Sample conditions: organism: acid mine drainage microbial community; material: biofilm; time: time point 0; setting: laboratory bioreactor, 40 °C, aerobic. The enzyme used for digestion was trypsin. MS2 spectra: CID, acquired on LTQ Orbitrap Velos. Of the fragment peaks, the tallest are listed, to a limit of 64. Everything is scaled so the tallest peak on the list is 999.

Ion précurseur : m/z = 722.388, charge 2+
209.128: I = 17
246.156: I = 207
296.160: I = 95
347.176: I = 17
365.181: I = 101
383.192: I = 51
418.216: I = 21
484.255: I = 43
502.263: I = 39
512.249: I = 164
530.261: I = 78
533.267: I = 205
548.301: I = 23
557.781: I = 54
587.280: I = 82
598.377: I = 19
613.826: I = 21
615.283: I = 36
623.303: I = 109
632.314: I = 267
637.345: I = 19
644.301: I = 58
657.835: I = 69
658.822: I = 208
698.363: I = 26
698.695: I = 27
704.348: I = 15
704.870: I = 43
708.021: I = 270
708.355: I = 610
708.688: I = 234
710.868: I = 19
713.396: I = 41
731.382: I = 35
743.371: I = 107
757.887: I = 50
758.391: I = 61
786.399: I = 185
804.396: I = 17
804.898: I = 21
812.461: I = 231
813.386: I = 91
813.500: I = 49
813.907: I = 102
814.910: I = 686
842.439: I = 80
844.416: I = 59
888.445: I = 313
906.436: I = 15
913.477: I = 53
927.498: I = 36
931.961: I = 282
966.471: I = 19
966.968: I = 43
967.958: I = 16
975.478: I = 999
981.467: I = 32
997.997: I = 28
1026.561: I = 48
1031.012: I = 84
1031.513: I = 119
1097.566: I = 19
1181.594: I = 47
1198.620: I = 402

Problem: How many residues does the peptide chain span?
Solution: Residue count: 13.

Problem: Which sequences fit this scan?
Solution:
1) NFRVDVPVVGDAR | 99%

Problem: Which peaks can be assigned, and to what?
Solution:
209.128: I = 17 ?
246.156: I = 207 y2
296.160: I = 95 ?
347.176: I = 17 ?
365.181: I = 101 ?
383.192: I = 51 ?
418.216: I = 21 b3
484.255: I = 43 ?
502.263: I = 39 ?
512.249: I = 164 ?
530.261: I = 78 ?
533.267: I = 205 ?
548.301: I = 23 ?
557.781: I = 54 ?
587.280: I = 82 ?
598.377: I = 19 ?
613.826: I = 21 ?
615.283: I = 36 b5-17
623.303: I = 109 ?
632.314: I = 267 b5
637.345: I = 19 ?
644.301: I = 58 ?
657.835: I = 69 ?
658.822: I = 208 ?
698.363: I = 26 ?
698.695: I = 27 ?
704.348: I = 15 ?
704.870: I = 43 ?
708.021: I = 270 ?
708.355: I = 610 ?
708.688: I = 234 ?
710.868: I = 19 ?
713.396: I = 41 y7
731.382: I = 35 b6
743.371: I = 107 ?
757.887: I = 50 ?
758.391: I = 61 ?
786.399: I = 185 ?
804.396: I = 17 ?
804.898: I = 21 ?
812.461: I = 231 y8
813.386: I = 91 ?
813.500: I = 49 ?
813.907: I = 102 ?
814.910: I = 686 ?
842.439: I = 80 ?
844.416: I = 59 ?
888.445: I = 313 ?
906.436: I = 15 ?
913.477: I = 53 ?
927.498: I = 36 b8
931.961: I = 282 ?
966.471: I = 19 ?
966.968: I = 43 ?
967.958: I = 16 ?
975.478: I = 999 ?
981.467: I = 32 ?
997.997: I = 28 ?
1026.561: I = 48 ?
1031.012: I = 84 ?
1031.513: I = 119 ?
1097.566: I = 19 ?
1181.594: I = 47 b11-17
1198.620: I = 402 b11

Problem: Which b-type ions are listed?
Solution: b3, b5, b6, b8 and b11.

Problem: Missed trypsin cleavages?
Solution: 1 skipped, after R3.

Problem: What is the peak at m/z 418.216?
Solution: The signal at m/z 418.216 is annotated b3: the first 3 residues (NFR), charge 1+.

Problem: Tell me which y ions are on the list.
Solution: y2, y7 and y8.